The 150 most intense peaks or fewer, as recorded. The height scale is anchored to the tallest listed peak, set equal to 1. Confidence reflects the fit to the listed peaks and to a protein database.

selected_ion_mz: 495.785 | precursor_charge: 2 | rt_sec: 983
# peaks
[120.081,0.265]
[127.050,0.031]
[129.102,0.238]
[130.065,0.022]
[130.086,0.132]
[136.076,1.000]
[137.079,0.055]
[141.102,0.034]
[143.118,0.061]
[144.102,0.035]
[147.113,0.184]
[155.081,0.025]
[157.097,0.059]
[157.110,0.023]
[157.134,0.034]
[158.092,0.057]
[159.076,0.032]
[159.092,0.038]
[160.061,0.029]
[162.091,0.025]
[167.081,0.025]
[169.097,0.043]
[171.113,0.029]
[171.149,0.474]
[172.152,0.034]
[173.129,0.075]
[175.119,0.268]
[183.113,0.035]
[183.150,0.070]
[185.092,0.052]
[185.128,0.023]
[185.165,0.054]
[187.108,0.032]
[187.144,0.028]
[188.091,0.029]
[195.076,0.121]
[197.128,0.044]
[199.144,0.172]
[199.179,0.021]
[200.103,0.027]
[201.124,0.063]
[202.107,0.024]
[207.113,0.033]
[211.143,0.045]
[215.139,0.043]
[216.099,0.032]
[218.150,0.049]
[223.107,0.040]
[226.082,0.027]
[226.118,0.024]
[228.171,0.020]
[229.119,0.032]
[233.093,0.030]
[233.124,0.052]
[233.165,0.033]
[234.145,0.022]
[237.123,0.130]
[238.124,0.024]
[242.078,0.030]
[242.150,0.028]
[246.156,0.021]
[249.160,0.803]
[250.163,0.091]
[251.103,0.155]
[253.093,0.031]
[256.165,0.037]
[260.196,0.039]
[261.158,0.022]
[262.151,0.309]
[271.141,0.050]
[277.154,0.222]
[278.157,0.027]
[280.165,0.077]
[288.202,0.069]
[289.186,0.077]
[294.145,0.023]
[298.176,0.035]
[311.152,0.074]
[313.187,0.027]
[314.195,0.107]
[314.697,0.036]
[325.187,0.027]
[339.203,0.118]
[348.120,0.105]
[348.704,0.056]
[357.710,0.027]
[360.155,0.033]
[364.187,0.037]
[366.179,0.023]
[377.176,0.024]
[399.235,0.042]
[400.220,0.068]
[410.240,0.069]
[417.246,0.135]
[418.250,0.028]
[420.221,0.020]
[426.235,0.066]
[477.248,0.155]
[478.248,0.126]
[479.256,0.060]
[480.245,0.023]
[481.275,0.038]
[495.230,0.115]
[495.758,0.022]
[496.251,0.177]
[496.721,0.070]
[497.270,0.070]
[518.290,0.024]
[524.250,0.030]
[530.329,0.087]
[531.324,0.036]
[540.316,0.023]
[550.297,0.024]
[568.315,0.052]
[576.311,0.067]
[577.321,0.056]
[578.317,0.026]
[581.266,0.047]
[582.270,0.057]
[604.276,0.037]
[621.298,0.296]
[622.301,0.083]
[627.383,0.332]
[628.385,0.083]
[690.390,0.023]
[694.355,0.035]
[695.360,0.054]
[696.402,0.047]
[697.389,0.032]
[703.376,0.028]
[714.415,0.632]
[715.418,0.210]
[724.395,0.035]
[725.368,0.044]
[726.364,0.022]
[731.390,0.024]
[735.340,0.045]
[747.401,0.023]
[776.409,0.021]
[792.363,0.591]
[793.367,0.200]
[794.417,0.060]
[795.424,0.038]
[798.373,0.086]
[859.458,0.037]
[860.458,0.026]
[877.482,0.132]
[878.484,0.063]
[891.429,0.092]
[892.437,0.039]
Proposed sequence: LYSPLQAAK (99%)
Modifications: none | Explained intensity: 47% | Cleavages seen: 8 of 8 | Observed mass: 989.555 Da
Interpreted peaks: 136.076 -> imm. Y, 249.160 -> a2, 714.415 -> y7, 627.383 -> y6, 129.102 -> y1-H2O, 277.154 -> b2, 715.418 -> y7 iso1, 147.113 -> y1, 251.103 -> int YS, 417.246 -> y4, 130.086 -> y1-NH3, 877.482 -> y8, 339.203 -> int PLQ, 314.195 -> y6^2, 250.163 -> a2 iso1, 530.329 -> y5, 628.385 -> y6 iso1, 289.186 -> y3, 280.165 -> int SPL-H2O, 183.150 -> int PL-CO, 410.240 -> int PLQA, 400.220 -> y4-NH3, 426.235 -> int SPLQ, 201.124 -> y2-NH3, 878.484 -> y8 iso1, 157.097 -> int SP-CO, 348.704 -> y7-H2O^2, 137.079 -> imm. Y iso1, 185.092 -> int SP, 271.141 -> int QAA, 218.150 -> y2, 696.402 -> y7-H2O, 211.143 -> int PL, 399.235 -> y4-H2O, 223.107 -> int YS-CO, 481.275 -> int PLQAA, 364.187 -> b3, 314.697 -> y6^2 iso1, 298.176 -> int SPL, 697.389 -> y7-NH3, 233.093 -> int YS-H2O, 242.150 -> int LQ, 418.250 -> y4 iso1, 200.103 -> int QA, 313.187 -> int LQA, 357.710 -> y7^2, 278.157 -> b2 iso1, 167.081 -> int SP-H2O
Likely interfering peptide: VVGNPFDSR, 2+, precursor 495.75. Ions: 175.119 -> y1, 199.144 -> b2, 256.165 -> b3, 262.151 -> y2, 377.176 -> y3, 621.298 -> y5, 735.340 -> y6, 792.363 -> y7, 891.429 -> y8

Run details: The sample was digested using trypsin. Instrument used: Q Exactive HF. Fragmentation used: HCD.